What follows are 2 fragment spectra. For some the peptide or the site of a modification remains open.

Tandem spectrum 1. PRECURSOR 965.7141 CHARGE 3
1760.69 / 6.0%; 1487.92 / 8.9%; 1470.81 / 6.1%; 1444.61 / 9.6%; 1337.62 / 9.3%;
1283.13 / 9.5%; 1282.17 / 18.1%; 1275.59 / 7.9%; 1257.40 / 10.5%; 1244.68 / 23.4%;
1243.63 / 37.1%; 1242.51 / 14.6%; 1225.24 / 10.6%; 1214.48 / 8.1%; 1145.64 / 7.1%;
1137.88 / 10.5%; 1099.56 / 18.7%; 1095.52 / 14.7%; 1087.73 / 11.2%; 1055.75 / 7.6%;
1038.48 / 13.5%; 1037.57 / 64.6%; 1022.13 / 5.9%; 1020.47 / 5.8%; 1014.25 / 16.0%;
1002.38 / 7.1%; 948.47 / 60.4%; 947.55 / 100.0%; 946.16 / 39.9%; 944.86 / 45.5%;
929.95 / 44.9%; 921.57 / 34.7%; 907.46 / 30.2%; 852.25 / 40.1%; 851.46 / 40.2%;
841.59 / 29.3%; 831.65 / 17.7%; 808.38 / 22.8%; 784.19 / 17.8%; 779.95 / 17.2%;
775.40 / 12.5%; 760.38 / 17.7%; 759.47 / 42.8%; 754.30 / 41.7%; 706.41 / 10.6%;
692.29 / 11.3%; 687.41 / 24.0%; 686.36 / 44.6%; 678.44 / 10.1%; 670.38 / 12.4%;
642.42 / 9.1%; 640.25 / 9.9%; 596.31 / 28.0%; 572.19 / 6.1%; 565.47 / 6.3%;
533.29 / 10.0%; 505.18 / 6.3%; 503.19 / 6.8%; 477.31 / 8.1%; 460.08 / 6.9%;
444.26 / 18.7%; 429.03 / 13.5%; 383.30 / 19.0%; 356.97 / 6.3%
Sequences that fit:
1. M(ox)K(cam)DEEYDDDDDNSNVDYYNVAHR (prob. 0.35)
2. M(ox)KDEE(cam)YDDDDDNSNVDYYNVAHR (prob. 0.25)
3. M(ox)KDE(cam)EYDDDDDNSNVDYYNVAHR (prob. 0.20)
4. M(ox)KD(cam)EEYDDDDDNSNVDYYNVAHR (prob. 0.10)
Localization is not certain.
Species: Saccharomyces cerevisiae
Peak assignments (best match): 947.55 y16-H2O++ | 1037.57 y8 | 929.95 b15++ | 759.47 y6 | 851.46 b6-H2O | 841.59 y14++ | 596.31 y5 | 383.30 y3 | 1099.56 b8 | 1282.17 y21++ | 784.19 y13++ | 760.38 y6 iso1 | 779.95 b12++ | 1014.25 y17++ | 1095.52 y18++ | 1038.48 y8 iso1 | 706.41 b5 | 1257.40 b20++ | 678.44 a5 | 1444.61 b11 | 1337.62 y11 | 1214.48 b9 | 1020.47 y8-NH3

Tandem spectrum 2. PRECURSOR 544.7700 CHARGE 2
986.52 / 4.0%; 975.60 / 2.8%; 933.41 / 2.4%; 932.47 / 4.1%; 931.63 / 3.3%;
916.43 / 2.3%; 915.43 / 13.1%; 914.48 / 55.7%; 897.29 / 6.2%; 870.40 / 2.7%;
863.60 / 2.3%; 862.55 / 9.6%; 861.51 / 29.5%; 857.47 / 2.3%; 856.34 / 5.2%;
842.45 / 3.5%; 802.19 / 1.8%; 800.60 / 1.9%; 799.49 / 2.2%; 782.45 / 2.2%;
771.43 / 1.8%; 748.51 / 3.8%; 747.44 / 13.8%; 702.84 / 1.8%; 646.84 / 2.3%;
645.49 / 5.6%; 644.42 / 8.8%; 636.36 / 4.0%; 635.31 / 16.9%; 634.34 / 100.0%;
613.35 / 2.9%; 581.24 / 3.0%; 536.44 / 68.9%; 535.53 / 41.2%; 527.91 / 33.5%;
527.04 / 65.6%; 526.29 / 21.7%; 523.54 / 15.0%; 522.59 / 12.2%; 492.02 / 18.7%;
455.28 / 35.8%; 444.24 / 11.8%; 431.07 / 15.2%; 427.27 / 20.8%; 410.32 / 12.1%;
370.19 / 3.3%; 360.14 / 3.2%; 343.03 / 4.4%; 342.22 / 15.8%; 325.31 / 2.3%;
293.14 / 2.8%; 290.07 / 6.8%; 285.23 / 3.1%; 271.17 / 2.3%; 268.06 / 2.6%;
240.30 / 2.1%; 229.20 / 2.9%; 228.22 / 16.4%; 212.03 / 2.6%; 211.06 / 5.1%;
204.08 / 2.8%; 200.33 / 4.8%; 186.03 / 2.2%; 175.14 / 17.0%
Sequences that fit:
1. INNISAE(cam)DR (prob. 0.85)
Elemental formula: C43H73N15O18 | Matched intensity: 53% | Species: Saccharomyces cerevisiae | Residues the ladder does not order: S5-A6
Peak assignments: 634.34 y5 | 914.48 b8 | 535.53 prec-H2O++ | 455.28 b4 | 861.51 y7 | 427.27 a4 | 175.14 y1 | 635.31 y5 iso1 | 228.22 b2 | 342.22 b3 | 747.44 y6 | 915.43 b8 iso1 | 862.55 y7 iso1 | 290.07 y2 | 211.06 b2-NH3 | 200.33 a2 | 748.51 y6 iso1 | 613.35 b6 | 975.60 y8 | 325.31 b3-NH3 | 782.45 b7-NH3 | 799.49 b7 | 771.43 a7

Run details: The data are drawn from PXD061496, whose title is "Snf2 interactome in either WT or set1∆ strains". The analysed material came from Saccharomyces cerevisiae. The proteins had been digested by trypsin. Data acquired on Orbitrap Fusion. Fragment masses are of low resolution, good to about 0.5 m/z.